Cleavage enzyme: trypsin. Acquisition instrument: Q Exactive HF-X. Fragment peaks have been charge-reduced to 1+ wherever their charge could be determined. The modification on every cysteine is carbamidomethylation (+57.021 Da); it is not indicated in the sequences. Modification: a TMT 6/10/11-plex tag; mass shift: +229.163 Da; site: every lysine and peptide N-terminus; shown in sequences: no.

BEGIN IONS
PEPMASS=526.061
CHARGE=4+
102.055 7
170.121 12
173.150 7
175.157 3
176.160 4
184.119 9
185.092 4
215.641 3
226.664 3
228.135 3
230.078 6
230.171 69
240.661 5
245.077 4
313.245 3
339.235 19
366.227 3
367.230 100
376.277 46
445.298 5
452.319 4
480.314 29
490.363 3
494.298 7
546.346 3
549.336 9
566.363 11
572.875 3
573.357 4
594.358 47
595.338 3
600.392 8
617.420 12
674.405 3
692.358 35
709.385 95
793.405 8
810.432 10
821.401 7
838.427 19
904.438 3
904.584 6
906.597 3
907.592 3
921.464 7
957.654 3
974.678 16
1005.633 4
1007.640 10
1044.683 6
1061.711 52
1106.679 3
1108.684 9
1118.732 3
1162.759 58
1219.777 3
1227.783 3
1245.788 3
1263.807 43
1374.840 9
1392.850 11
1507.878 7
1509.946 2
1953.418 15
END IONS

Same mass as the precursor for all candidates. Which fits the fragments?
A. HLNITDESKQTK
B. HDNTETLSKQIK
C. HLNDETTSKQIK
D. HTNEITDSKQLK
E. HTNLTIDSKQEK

Option C: HLNDETTSKQIK. How many b and y ions match? 7 for A, 6 for B, 15 for C, 6 for D and 3 for E.

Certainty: high
Interpreted peaks: 102.055 immonium E, 184.119 b_1++, 228.135 int(LN), 230.078 int(ND), 230.171 cleaved tag, 240.661 b_2++, 245.077 int(DE), 339.235 a_1+, 367.230 b_1+, 376.277 y_1+, 445.298 int(SK), 452.319 a_2+, 480.314 b_2+, 546.346 int(TSK), 566.363 a_3+, 572.875 y_6-H2O++, 573.357 int(SKQ), 594.358 b_3+, 600.392 y_3-NH3+, 617.420 y_3+, 674.405 int(TSKQ), 692.358 b_4-NH3+, 709.385 b_4+, 810.432 a_5+, 821.401 b_5-NH3+, 838.427 b_5+, 921.464 b_6-H2O+, 957.654 y_4-NH3+, 974.678 y_4+, 1044.683 y_5-NH3+, 1061.711 y_5+, 1162.759 y_6+, 1245.788 y_7-H2O+, 1263.807 y_7+, 1374.840 y_8-H2O+, 1392.850 y_8+, 1507.878 y_9+